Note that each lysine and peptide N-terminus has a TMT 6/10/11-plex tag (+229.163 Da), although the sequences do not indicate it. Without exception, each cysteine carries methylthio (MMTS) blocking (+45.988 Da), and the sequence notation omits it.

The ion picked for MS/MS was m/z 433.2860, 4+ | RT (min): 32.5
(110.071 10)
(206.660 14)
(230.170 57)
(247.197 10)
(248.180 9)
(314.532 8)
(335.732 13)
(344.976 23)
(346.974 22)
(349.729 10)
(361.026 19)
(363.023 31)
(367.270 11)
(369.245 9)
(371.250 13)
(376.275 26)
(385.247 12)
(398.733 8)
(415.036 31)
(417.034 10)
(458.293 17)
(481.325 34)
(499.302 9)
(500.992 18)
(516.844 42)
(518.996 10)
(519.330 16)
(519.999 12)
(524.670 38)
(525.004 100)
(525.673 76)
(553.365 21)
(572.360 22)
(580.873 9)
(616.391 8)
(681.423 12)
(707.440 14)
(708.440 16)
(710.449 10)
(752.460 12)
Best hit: RIAQAVEKK
Probability correct: 99%
Not ruled out: none found
Mods: only the fixed ones
Calculated mass: 1729.1183 Da
Precursor error: -2.0 ppm
Explained intensity: 34%
Cleavages seen: 6 of 8
Protein match: Beta-enolase (Eno3, P21550)
Location: 327-335
Protein's organism: Mus musculus
Measured neutral mass: 1729.115 Da
Order not shown by the fragments: R1-I2, V6-E7
Peak assignments: 376.275 y1 | 367.270 y2++ | 481.325 y4++ | 516.844 y5++ | 580.873 y6++ | 616.391 y7++ | 349.729 b4++ | 385.247 b5++ | 499.302 b7++ | 572.360 y6-NH3++ | 553.365 b3-NH3 | 681.423 b4-NH3 | 752.460 b5-NH3 | 230.170 cleaved tag

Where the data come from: The sample originates from Mus musculus. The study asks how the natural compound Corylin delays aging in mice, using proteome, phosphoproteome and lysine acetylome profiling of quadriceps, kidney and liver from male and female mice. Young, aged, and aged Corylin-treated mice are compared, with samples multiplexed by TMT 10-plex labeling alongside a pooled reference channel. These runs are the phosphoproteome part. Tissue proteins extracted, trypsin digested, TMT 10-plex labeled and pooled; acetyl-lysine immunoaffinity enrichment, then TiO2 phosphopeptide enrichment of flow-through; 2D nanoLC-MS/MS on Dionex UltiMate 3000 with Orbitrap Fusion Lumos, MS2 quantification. Sample conditions: strain: C57BL/6J; material: quadriceps muscle; extract: TiO2 phosphopeptide enrichment (acetyl-lysine flow-through); sex: female; mixed groups: young, aged, aged + Corylin, pooled reference. The proteins had been digested by trypsin. The instrument used was Orbitrap Fusion Lumos.